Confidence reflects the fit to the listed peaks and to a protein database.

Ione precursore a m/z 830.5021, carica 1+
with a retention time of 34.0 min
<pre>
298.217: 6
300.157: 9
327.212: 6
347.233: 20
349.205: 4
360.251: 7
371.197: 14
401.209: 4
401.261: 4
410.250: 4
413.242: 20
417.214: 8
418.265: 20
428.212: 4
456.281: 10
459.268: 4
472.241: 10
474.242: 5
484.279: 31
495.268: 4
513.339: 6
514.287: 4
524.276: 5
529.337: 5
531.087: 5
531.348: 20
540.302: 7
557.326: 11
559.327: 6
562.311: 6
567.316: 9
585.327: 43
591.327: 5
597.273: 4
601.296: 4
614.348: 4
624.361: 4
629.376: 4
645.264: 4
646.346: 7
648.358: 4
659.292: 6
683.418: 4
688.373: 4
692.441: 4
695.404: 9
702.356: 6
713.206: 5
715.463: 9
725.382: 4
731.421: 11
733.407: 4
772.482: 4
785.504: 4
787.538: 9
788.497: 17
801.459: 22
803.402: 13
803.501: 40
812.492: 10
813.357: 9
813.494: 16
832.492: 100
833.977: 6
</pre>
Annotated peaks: internal-AIL = 298.22, b3 = 300.16, y3 = 347.23, b4 = 413.24, y4 = 418.27, a5 = 456.28, b5 = 484.28, y5-H2O = 513.34, y5 = 531.35, a6 = 557.33, b6-H2O = 567.32, b6 = 585.33, b7-H2O = 695.40, y7 = 715.46, precursor-H2O = 812.49, precursor-NH3 = 813.49
Call: DAILATKV (confidence 0.99)
Formula: C37H67N9O12; Share of listed intensity explained: 37%; Cleavages seen: 5 of 7; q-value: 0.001; Organism: Homo sapiens; Order not shown by the fragments: A2-I3, K7-V8

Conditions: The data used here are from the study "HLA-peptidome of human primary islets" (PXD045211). This one is from Homo sapiens. The peptides were measured without protease digestion. Acquisition instrument: timsTOF SCP.